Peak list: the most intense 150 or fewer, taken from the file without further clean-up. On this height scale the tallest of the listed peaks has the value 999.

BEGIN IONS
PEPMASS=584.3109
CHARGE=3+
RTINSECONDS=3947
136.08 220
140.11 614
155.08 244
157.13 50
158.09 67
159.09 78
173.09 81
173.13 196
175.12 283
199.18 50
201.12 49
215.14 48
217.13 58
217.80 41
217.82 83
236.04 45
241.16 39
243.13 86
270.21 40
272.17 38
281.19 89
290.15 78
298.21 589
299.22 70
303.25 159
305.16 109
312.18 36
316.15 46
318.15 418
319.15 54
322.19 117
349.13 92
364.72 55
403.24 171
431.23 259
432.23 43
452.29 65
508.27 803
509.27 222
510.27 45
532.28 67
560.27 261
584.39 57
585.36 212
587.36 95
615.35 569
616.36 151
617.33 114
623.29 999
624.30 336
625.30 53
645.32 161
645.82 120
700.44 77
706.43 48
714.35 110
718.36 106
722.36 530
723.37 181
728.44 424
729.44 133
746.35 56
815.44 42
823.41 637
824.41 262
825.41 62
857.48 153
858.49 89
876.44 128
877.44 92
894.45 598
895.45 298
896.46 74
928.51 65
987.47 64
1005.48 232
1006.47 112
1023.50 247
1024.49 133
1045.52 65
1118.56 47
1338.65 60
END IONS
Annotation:
623.29 y4
508.27 y3
823.41 y6
894.45 y7
298.21 b2
615.35 b5
722.36 y5
728.44 b6
318.15 internal PGY
624.30 y4+i
895.45 y7+i
175.12 y1
824.41 y6+i
560.27 internal PGYLE
431.23 internal PGYL
155.08 internal PG
1005.48 y8-H2O
509.27 y3+i
136.08 Imm-Y
173.13 internal TV-CO
723.37 y5+i
857.48 b7
616.36 b5+i
729.44 b6+i
876.44 y7-H2O
322.19 y2
305.16 y2-NH3
718.36 y12-H2O²⁺
587.36 a5
877.44 y7-H2O+i
281.19 b2-NH3
243.13 internal LE
173.09 internal AT
159.09 Imm-W
700.44 a6
896.46 y7+2i
299.22 b2+i
158.09 y1-NH3
452.29 b4
825.41 y6+2i
1338.65 y11-H2O
364.72 b6²⁺
319.15 internal PGY+i
625.30 y4+2i
201.12 internal TV
215.14 internal LE-CO
1118.56 y9-H2O
316.15 internal TVD
510.27 y3+2i
432.23 internal PGYL+i
270.21 a2
Suggested sequence: LK[+56.0262]PGYLEATVDWFR, probability 0.55; else other, probability 0.45
Neutral mass: 1749.911 Da

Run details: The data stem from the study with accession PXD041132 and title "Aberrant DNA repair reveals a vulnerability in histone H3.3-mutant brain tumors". The sample was sourced from Homo sapiens. Sample details: strain: U2OS; material: cells (histone gel bands from total extract). Digestion protease: trypsin. Spectra were recorded on Q Exactive HF using HCD fragmentation.